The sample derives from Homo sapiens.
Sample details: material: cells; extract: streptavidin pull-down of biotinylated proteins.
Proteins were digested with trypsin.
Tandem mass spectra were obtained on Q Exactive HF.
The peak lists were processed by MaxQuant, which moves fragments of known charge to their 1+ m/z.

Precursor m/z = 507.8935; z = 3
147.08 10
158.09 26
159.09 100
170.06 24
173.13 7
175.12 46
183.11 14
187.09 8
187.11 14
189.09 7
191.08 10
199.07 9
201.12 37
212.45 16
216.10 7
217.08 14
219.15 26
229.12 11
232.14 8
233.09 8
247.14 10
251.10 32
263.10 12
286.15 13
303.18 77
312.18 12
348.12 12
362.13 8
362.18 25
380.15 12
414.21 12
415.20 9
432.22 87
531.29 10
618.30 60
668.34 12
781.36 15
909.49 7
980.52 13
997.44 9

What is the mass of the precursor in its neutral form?
1520.659 Da, the result of (m/z minus 1.00728) times 3.

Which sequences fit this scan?
1. VFDYSEYWEGAR [99%]

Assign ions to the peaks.
imm W = 159.09, y4 = 432.22, y3 = 303.18, y5 = 618.30, y1 = 175.12, YS internal = 251.10, y1-NH3 = 158.09, a2 = 219.15, b3 = 362.18, y6 = 781.36, SE internal = 217.08, y3-NH3 = 286.15, y4-H2O = 414.21, FD internal = 263.10, YSE internal = 380.15, b2 = 247.14, y8 = 997.44, SE-H2O internal = 199.07, y4-NH3 = 415.20, YS-H2O internal = 233.09, YSE-H2O internal = 362.13, SE-CO internal = 189.09

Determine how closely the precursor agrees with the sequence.
The computed m/z is 507.8930; the error is therefore +1.0 ppm.